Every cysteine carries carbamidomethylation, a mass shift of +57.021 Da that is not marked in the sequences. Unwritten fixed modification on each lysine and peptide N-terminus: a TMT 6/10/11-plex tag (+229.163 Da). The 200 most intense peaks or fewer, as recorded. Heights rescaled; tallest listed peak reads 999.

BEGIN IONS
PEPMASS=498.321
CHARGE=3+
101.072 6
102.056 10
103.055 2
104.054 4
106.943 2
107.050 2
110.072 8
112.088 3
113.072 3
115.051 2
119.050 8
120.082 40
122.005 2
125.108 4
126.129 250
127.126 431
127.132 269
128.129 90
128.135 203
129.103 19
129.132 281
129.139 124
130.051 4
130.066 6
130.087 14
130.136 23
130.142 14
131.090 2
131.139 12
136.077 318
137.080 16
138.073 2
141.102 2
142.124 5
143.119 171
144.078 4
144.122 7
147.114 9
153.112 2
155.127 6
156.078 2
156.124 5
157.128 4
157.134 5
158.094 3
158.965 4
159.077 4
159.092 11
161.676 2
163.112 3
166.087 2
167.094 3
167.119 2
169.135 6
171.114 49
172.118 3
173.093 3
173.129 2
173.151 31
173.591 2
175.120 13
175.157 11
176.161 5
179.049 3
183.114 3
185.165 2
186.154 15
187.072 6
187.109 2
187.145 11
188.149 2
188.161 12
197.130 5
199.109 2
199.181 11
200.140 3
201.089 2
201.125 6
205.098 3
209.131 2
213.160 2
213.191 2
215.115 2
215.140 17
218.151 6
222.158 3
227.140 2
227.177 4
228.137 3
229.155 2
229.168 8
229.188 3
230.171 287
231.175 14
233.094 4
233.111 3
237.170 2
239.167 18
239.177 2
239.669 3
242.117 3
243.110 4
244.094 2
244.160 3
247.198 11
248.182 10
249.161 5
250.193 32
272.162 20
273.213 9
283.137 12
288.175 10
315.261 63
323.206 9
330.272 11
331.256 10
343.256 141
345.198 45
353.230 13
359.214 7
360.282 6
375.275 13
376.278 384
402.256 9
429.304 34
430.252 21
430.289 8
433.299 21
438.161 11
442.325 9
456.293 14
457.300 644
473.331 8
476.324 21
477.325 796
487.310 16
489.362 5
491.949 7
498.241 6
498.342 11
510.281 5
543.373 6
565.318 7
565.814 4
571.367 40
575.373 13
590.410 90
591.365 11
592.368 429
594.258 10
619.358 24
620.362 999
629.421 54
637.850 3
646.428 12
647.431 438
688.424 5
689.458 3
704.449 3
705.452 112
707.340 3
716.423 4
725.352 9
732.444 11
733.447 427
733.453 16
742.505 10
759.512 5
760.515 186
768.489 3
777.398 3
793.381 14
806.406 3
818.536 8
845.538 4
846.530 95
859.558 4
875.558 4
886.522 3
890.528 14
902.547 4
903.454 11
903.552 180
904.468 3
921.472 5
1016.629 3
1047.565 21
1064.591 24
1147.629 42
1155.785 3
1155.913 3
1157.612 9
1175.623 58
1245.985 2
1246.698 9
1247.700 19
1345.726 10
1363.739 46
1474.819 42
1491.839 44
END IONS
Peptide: LNYILGITK [0.99]
Formula: C65[13C]8H123N13[15N]2O17 | Intensity explained: 85% | Backbone bonds with an ion: 8 of 8 | From protein: Adenylosuccinate synthetase (purA, A0A1K0JQT4) | Location: 267-275 | Protein's organism: Cupriavidus necator | Precursor neutral mass: 1491.941 Da
Explained peaks: 126.13 (tag reporter), 127.13 (tag reporter), 127.13 (tag reporter), 128.13 (tag reporter), 128.14 (tag reporter), 129.13 (tag reporter), 129.14 (tag reporter), 130.14 (tag reporter), 130.14 (tag reporter), 131.14 (tag reporter), 136.08 (immonium Y), 137.08 (immonium Y iso1), 143.12 (LG-CO internal), 144.12 (LG-CO internal iso1), 171.11 (LG internal), 172.12 (LG internal iso1), 187.15 (IT-CO internal), 188.15 (IT-CO internal iso1), 197.13 (IT-H2O internal), 199.18 (IL-CO internal), 215.14 (IT internal), 227.18 (IL internal), 230.17 (whole tag), 231.18 (whole tag iso1), 239.17 (y2^2+), 239.67 (y2^2+ iso1), 272.16 (GIT internal), 315.26 (a1), 343.26 (b1), 376.28 (y1), 429.30 (a2), 457.30 (b2), 477.33 (y2), 590.41 (y3), 592.37 (a3), 620.36 (b3), 629.42 (y4-H2O), 647.43 (y4), 705.45 (a4), 716.42 (b4-NH3), 733.45 (b4), 742.51 (y5-H2O), 760.52 (y5), 818.54 (a5), 846.53 (b5), 875.56 (a6), 886.52 (b6-NH3), 903.55 (b6), 1016.63 (b7)

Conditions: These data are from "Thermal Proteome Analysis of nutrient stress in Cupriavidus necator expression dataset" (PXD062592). The sample was prepared from Cupriavidus necator H16. Conditions of this sample: strain: H16; material: cells. Digestion protease: trypsin. These spectra were measured on Q Exactive. Processing: isotope clusters collapsed and converted to charge 1; other peaks left as measured.